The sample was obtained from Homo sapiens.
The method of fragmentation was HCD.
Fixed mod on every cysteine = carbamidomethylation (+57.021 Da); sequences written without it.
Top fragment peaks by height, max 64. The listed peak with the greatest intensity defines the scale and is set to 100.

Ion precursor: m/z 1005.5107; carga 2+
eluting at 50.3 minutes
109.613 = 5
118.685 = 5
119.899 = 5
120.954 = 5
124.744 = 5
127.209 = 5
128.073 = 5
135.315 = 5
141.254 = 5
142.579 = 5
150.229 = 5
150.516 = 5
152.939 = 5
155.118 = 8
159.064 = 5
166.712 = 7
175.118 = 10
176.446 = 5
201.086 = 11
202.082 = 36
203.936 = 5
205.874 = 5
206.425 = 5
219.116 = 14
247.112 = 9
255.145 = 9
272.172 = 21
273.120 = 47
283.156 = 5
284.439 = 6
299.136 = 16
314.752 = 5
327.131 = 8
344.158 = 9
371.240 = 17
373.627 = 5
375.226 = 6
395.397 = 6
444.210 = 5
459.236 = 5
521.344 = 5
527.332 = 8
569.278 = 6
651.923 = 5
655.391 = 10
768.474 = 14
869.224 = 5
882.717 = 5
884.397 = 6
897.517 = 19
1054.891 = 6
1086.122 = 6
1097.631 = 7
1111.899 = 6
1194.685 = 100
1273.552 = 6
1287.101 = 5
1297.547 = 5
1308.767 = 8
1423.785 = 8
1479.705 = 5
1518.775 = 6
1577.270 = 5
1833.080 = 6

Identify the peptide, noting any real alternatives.
SNAAEDDLPTVELQGVVPR (confidence 0.99)

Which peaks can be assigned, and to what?
y1 at 175.118; y2 at 272.172; y3 at 371.240; y5 at 527.332; y6 at 655.391; y7 at 768.474; y8 at 897.517; y10 at 1097.631; y11 at 1194.685; b2 at 202.082; b3 at 273.120; b4 at 344.158; y2-NH3 at 255.145; b4-NH3 at 327.131; int AE at 201.086